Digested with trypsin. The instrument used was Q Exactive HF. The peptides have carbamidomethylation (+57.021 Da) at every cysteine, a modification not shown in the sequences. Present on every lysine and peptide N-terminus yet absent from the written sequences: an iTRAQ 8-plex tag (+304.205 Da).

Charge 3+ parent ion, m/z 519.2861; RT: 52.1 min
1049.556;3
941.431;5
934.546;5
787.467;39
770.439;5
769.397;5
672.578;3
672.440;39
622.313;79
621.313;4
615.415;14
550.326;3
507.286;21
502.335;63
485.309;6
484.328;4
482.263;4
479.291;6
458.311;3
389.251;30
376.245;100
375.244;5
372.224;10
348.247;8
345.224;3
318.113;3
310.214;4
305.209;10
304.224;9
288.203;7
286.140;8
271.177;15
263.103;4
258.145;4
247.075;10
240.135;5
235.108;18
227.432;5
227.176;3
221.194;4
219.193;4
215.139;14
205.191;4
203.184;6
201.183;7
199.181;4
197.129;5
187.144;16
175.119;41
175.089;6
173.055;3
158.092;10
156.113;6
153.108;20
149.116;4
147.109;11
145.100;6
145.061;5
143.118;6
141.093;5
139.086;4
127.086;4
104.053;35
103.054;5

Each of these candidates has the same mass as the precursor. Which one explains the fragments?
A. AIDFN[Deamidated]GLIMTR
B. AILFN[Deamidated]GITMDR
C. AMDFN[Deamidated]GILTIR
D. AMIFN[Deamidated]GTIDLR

Final answer: C, AMDFN[Deamidated]GILTIR. The counts of b and y ions that match are 2 for A, 2 for B, 14 for C and 5 for D.

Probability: 0.99
Labelled peaks: 175.119 = y1+ | 288.203 = y2+ | 389.251 = y3+ | 502.335 = y4+ | 615.415 = y5+ | 672.440 = y6+ | 787.467 = y7+ | 934.546 = y8+ | 1049.556 = y9+ | 376.245 = b1+ | 507.286 = b2+ | 622.313 = b3+ | 769.397 = b4+ | 941.431 = b6+ | 158.092 = y1-NH3+ | 271.177 = y2-NH3+ | 372.224 = y3-NH3+ | 484.328 = y4-H2O+ | 485.309 = y4-NH3+ | 770.439 = y7-NH3+ | 479.291 = a2+ | 145.061 = int N[Deamidated]G-CO | 173.055 = int N[Deamidated]G | 187.144 = int LT-CO | 197.129 = int LT-H2O | 199.181 = int IL-CO | 215.139 = int LT | 227.176 = int IL | 235.108 = int DF-CO | 247.075 = int MD | 263.103 = int DF | 286.140 = int N[Deamidated]GI | 104.053 = M immonium